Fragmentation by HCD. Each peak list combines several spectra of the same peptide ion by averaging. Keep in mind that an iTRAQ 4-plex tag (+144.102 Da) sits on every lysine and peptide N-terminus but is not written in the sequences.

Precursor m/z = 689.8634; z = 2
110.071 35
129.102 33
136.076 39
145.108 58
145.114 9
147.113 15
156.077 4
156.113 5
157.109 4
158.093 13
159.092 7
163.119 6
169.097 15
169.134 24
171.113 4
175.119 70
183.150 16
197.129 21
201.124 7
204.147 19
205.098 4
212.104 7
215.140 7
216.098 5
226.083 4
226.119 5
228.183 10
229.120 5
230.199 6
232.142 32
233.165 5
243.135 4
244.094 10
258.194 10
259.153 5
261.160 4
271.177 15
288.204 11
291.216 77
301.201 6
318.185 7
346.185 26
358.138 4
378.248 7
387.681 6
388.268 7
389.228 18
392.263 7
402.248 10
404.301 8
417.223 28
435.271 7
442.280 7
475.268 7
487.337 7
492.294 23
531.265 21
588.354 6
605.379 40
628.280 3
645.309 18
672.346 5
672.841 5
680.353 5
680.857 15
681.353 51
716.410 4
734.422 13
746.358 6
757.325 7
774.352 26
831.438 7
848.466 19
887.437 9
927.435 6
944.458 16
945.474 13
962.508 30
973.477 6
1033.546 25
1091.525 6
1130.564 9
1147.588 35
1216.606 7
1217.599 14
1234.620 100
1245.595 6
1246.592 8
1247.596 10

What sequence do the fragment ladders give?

Precursor at m/z 689.8634 and 2+, hence neutral mass 1377.712 Da.

y series (read from the C-terminus; start 19.018, water plus a proton):
y1 175.119: +156.101 = R
y2 288.204: +113.085 = L/I
y3 435.271: +147.067 = F
y4 492.294: +57.023 = G
y5 605.379: +113.085 = L/I
y6 734.422: +129.043 = E
y7 848.466: +114.044 = N
y8 962.508: +114.042 = N
y9 1033.546: +71.038 = A
y10 1147.588: +114.042 = N
Between the last y ion and the whole peptide (MH+): 231.13 = S with the terminal +144.10

b ions read from the N-terminal end; the starting point is a proton (1.007):
b1 232.142: +231.135 = S with the terminal +144.10
b2 346.185: +114.043 = N
b3 417.223: +71.038 = A
b4 531.265: +114.042 = N
b5 645.309: +114.044 = N
b6 774.352: +129.043 = E
b7 887.437: +113.085 = L/I
b8 944.458: +57.021 = G
b9 1091.525: +147.067 = F
What is left from the last b ion to MH+ less water: 269.18 = possibly L/I + R

The matched peptide reads SNANNELGFLR and has a calculated mass of 1377.712 Da. These steps cannot tell L from I.

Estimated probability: 99%
Peaks accounted for:
145.108,intact tag
157.109,y1-H2O
158.093,y1-NH3
171.113,int. LG
175.119,y1
204.147,a1
205.098,int. GF
215.140,int. EL-CO
216.098,int. NE-CO
226.083,int. NE-H2O
232.142,b1
233.165,int. FL-CO
243.135,int. EL
244.094,int. NE
261.160,int. FL
271.177,y2-NH3
288.204,y2
318.185,int. LGF
346.185,b2
358.138,int. NNE
389.228,a3
417.223,b3
435.271,y3
475.268,y4-NH3
492.294,y4
531.265,b4
588.354,y5-NH3
605.379,y5
628.280,b5-NH3
645.309,b5
680.857,precursor-H2O²⁺
681.353,precursor-NH3²⁺
716.410,y6-H2O
734.422,y6
746.358,a6
757.325,b6-NH3
774.352,b6
831.438,y7-NH3
848.466,y7
887.437,b7
927.435,b8-NH3
944.458,b8
945.474,y8-NH3
962.508,y8
1033.546,y9
1091.525,b9
1130.564,y10-NH3
1147.588,y10